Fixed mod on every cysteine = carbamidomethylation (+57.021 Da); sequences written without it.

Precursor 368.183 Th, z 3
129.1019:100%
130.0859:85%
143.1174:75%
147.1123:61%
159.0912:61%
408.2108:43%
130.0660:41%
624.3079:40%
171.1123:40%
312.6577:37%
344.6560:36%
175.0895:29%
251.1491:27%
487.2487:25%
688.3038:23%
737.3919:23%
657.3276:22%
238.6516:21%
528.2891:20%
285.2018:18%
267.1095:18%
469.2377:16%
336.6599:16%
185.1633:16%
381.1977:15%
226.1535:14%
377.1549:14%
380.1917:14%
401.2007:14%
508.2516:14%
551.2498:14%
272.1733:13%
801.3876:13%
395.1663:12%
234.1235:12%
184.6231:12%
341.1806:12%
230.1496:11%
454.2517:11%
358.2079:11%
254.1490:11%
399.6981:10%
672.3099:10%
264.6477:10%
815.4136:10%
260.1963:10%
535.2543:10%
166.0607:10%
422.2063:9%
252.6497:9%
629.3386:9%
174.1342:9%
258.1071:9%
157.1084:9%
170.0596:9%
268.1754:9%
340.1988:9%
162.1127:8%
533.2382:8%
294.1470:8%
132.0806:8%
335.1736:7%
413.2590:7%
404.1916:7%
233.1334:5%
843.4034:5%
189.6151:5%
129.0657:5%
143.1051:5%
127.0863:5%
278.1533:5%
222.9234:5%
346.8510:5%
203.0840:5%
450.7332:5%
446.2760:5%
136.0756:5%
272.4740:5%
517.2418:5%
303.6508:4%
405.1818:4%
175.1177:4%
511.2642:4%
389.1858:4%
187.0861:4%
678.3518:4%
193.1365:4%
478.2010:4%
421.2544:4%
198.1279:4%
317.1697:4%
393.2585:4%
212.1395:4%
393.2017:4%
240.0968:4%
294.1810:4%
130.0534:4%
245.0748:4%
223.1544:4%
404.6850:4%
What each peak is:
147.11,y1 +K
294.15,y2 +M(ox)
422.21,y3 +Q
551.25,y4 +E
688.30,y5 +H
344.66,y5²⁺
801.39,y6 +L
401.20,y6²⁺
450.73,y7²⁺ +V
203.08,b2 +MA
129.10,y1-H2O
130.09,y1-NH3
230.15,y2-CH4SO
358.21,y3-CH4SO
404.19,y3-H2O
405.18,y3-NH3
487.25,y4-CH4SO
533.24,y4-H2O
624.31,y5-CH4SO
312.66,y5-CH4SO²⁺
737.39,y6-CH4SO
175.09,a2
346.85,precursor-CH4SO³⁺
377.15,int. HEQ-H2O
380.19,int. LHE
395.17,int. HEQ
421.25,int. AVLH
508.25,int. LHEQ
Possible sequences:
* MAVLHEQM(ox)K: high
Calculated monoisotopic mass: 1101.5311 Da; Cleavages seen: 7 of 8; Measured neutral mass: 1101.527 Da
Likely also present: RKQDEWIK (3+, m/z 368.20): y2 260.20, b2 285.20, b3 413.26, y3 446.28, b4 528.29, b5 657.33, b6 843.40

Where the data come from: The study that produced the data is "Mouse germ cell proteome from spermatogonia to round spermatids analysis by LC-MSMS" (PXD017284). The sample was prepared from Mus musculus. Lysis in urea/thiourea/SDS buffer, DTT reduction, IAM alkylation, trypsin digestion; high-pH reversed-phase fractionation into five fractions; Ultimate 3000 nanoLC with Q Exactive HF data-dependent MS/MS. Conditions of this sample: material: male germ cells; fraction: fraction 2. Proteins were proteolysed with trypsin. Recorded with HCD fragmentation (instrument: Q Exactive HF).